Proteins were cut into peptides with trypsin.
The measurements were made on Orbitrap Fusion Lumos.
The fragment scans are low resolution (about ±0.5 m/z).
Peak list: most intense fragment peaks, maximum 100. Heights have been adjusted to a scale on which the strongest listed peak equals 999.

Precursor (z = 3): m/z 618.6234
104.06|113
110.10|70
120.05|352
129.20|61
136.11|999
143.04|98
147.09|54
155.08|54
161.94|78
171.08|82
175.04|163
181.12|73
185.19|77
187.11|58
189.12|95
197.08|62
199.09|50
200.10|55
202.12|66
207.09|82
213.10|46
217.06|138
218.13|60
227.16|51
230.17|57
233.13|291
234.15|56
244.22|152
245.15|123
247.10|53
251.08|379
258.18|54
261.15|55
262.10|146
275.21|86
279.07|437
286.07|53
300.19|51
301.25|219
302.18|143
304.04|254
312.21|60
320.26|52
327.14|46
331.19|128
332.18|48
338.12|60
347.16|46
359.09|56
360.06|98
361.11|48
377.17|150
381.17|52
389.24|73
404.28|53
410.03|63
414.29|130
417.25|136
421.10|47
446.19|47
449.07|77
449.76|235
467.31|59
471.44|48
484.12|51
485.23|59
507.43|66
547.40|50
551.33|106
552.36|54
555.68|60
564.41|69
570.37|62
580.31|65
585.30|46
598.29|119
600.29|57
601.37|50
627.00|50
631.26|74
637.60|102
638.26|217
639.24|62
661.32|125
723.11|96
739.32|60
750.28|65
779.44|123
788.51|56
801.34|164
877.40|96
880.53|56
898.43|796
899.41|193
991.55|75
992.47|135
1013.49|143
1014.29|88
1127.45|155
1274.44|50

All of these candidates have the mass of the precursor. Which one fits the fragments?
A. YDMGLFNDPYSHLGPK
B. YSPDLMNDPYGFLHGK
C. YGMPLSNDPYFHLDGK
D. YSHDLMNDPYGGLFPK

YDMGLFNDPYSHLGPK, choice A.

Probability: 0.99
Ions assigned: 136.11 Y immonium; 898.43 y8; 279.07 b2; 251.08 a2; 120.05 F immonium; 449.76 y8++; 301.25 y3; 638.26 y6; 899.41 y8 M+1; 801.34 y7; 1127.45 y10; 244.22 y2; 1013.49 y9; 414.29 y4; 779.44 y14-H2O++; 104.06 M immonium; 551.33 y5; 637.60 y11++; 723.11 y13++; 1014.29 y9 M+1; 110.10 H immonium; 507.43 y9++; 580.31 b5; 410.03 b3; 639.24 y6 M+1; 467.31 b4; 788.51 y14++; 261.15 b2-H2O; 147.09 y1; 1274.44 y11